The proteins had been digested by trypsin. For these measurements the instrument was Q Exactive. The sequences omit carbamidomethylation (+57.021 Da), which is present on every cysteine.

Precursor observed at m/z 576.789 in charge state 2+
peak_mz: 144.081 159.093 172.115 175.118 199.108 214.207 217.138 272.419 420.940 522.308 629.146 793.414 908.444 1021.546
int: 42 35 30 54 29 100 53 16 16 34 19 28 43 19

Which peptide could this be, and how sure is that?
MLDVGDFTVR
Assignment confidence: secure, 99%

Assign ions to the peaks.
175.118: y_1
217.138: a_2
522.308: y_4
793.414: y_7
908.444: y_8
1021.546: y_9

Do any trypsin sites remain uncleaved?
Missed sites: 0.

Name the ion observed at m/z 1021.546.
At m/z 1021.546 the ion is y_9, which denotes the last 9 residues (LDVGDFTVR), charge 1+.

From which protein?
Glutamate--tRNA ligase (gltX, P9WFV9), residues 334 to 343.